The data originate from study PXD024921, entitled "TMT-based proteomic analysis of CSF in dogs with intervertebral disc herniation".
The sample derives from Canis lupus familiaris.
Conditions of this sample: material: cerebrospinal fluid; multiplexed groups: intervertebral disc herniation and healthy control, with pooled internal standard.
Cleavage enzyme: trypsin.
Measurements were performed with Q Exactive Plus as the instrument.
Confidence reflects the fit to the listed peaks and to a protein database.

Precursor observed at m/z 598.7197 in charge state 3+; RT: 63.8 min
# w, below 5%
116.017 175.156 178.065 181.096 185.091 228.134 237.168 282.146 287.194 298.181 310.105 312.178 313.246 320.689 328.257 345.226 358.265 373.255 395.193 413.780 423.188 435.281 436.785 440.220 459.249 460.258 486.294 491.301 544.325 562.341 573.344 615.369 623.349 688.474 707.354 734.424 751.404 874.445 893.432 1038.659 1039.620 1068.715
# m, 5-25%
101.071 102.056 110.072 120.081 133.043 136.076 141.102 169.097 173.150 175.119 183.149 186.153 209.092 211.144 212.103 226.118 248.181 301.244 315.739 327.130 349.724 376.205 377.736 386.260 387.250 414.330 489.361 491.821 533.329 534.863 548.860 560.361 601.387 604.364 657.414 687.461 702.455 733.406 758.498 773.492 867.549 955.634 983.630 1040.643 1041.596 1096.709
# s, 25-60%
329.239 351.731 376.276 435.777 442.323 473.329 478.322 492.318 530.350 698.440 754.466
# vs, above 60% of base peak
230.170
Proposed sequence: [TMT6plex]-K[TMT6plex]DAPLIPAGPK[TMT6plex] - confident, 99%
Chemical formula: C75[13C]12H147N16[15N]3O20
Mass error: -0.6 ppm
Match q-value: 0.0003
Measured neutral mass: 1793.137 Da
Stretches of unproven order: none
Peak labels: internal PAG (226.12), intact tag (230.17), y2++ (237.17), y5++ (349.72), b2++ (351.73), y1-H2O (358.27), y1 (376.28), b3++ (387.25), b4++ (435.78), y2 (473.33), b5++ (492.32), y3 (530.35), b6++ (548.86), y4 (601.39), y10++ (604.36), y5 (698.44), b2 (702.46), b3 (773.49), a5 (955.63), b5 (983.63), a6 (1068.72), b6 (1096.71)